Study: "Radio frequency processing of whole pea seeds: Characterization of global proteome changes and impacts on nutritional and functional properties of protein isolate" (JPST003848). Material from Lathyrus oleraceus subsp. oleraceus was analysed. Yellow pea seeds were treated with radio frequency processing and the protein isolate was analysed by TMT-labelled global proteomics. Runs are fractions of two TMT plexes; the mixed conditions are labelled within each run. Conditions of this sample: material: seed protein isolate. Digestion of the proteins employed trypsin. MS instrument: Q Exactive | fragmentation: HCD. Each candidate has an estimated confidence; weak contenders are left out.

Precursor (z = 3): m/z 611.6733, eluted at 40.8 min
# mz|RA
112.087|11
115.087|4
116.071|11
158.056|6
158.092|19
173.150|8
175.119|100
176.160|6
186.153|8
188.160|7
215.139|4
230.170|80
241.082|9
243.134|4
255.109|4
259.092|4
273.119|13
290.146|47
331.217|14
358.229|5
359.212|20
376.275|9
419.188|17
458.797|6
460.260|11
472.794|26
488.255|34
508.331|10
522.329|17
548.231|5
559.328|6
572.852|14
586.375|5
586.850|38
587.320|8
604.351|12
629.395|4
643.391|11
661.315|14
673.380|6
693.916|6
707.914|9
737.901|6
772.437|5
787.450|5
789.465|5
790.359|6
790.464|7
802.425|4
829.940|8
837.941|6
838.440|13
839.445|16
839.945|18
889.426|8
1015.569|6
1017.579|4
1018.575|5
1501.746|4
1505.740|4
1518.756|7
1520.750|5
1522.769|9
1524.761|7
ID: (tmt)-EEVK(tmt)VEIEEDR
Probability: 0.99
PTMs: a TMT 6/10/11-plex tag on the N-terminus and a TMT 6/10/11-plex tag on K4; Formula: C73[13C]8H135N17[15N]2O28; Calculated monoisotopic mass: 1831.9933 Da; Precursor error: +2.6 ppm; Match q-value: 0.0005; Neutral mass: 1831.998 Da; Residues whose order the peaks leave open: none
Peak labels:
  175.119 y1
  230.170 tag ion
  290.146 y2
  586.850 b6++
  488.255 b2
  472.794 b4++
  359.212 b1
  158.092 y1-NH3
  419.188 y3
  522.329 b5++
  661.315 y5
  331.217 a1
  273.119 y2-NH3
  460.260 a2
  112.087 Imm-R-NH3
  643.391 b7++
  707.914 b8++
  241.082 int(EE-H2O)
  829.940 b10++
  889.426 y7
  587.320 b3
  559.328 a3
  737.901 y10++
  673.380 y9++
  790.359 y6
  772.437 b9++
  586.375 int(EVK(tmt))
  548.231 y4
  259.092 int(EE)
  243.134 int(EI)
  215.139 int(EI-CO)